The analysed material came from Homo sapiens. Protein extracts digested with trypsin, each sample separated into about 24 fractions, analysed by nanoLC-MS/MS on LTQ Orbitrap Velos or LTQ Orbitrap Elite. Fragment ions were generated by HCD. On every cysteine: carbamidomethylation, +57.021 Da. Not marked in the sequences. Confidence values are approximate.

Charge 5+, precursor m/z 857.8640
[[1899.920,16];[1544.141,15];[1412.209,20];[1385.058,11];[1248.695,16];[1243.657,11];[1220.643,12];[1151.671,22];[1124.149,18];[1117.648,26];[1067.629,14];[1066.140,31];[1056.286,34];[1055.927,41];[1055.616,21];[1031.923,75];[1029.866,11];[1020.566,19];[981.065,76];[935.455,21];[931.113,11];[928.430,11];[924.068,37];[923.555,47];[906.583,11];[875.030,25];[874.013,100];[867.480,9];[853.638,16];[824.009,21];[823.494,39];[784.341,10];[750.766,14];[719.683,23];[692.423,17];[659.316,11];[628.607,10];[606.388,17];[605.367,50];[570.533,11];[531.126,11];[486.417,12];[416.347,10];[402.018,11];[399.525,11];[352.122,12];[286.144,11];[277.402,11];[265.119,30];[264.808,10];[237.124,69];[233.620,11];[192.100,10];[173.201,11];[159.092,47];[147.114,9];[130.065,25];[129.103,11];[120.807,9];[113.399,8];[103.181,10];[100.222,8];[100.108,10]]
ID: TYAQGGQQTWAPERPLVGVNGLDVTSLRPFDLVIPFTIK as its M+1 isotope
Certainty: uncertain
Alternative assignments: TYAQGGQQTWAPERPLVGVN[Deamidated]GLDVTSLRPFDLVIPFTIK, outside chance
A deamidated peptide is hard to tell from a heavier isotope of the unmodified one.
Precursor neutral mass: 4284.284 Da (M+1 peak)
Explained peaks for the leading candidate: [(874.013, "y15++"), (981.065, "y17++"), (237.124, "a2"), (605.367, "y5"), (159.092, "imm W"), (923.555, "y16++"), (823.494, "y14++"), (265.119, "b2"), (286.144, "internal GLD"), (129.103, "y1-H2O"), (147.114, "y1")]